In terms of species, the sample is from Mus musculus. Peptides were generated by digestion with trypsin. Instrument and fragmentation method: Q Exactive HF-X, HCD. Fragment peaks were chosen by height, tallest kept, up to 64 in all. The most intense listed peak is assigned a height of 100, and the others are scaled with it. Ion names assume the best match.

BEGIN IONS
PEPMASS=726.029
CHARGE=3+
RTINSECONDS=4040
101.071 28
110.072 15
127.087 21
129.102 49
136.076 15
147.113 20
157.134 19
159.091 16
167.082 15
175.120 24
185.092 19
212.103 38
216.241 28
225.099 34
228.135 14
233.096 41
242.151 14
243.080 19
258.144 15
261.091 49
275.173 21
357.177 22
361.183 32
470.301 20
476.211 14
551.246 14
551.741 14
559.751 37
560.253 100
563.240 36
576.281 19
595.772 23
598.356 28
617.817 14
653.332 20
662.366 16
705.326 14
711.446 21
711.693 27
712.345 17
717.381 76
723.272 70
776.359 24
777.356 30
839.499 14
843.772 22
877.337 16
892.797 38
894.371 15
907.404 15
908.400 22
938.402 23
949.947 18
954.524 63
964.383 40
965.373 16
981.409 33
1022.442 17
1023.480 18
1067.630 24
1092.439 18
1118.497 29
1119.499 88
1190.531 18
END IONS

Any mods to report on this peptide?
Yes. Modification entry: carbamylation on K12 and carbamidomethylation on C13.

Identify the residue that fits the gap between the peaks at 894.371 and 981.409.
The two peaks differ by 87.038; this matches serine (S), residue mass 87.032.

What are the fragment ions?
{"175.120": "y1", "361.183": "y3", "476.211": "y4", "563.240": "y5", "723.272": "y6", "894.371": "y7", "981.409": "y8", "470.301": "b4", "598.356": "b5", "711.446": "b6", "839.499": "b7", "954.524": "b8", "1067.630": "b9", "877.337": "y7-NH3", "964.383": "y8-NH3", "1092.439": "y9-NH3", "357.177": "int EVQ", "101.071": "imm(Q)"}

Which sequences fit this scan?
KLEVQLQDLQSK(+43.01)C(+57.02)SDGER
Est. probability: 0.90

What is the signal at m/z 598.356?
m/z 598.356 is assigned as b5, that is, the first 5 residues (KLEVQ), charge 1+.

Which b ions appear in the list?
b4, b5, b6, b7, b8 and b9.

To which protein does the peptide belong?
Myosin-11 (Myh11, O08638), residues 1256 to 1273.

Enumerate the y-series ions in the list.
y1, y3, y4, y5, y6, y7 and y8.